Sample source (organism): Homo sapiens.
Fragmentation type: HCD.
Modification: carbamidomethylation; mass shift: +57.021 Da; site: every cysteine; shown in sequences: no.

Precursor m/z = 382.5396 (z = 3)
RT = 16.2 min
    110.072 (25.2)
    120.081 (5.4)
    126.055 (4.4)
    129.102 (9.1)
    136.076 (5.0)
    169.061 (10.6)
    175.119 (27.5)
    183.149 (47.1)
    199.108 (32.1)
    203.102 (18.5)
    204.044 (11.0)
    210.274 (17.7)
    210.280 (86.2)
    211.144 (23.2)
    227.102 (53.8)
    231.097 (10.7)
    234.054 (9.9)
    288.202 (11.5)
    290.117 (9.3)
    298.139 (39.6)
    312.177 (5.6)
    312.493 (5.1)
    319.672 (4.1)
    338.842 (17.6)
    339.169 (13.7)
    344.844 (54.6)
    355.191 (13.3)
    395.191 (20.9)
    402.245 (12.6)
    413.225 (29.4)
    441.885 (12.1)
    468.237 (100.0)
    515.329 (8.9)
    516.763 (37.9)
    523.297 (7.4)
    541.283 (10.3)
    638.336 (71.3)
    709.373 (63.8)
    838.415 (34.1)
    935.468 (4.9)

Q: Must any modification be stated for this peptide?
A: No reportable modification.

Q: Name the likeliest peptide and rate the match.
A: LPPEAPQTHR
Confidence: secure
Also possible: none in contention

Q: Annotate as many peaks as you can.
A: {"468.237": "y8++", "638.336": "y5", "709.373": "y6", "344.844": "y9+++", "227.102": "int. PE", "183.149": "a2", "298.139": "int. PEA", "516.763": "y9++", "838.415": "y7", "199.108": "int. PE-CO", "413.225": "y3", "175.119": "y1", "110.072": "Imm-H", "211.144": "b2", "395.191": "int. PPEA", "355.191": "y6++", "541.283": "y4", "312.177": "y2", "312.493": "y8+++", "935.468": "y8", "319.672": "y5++"}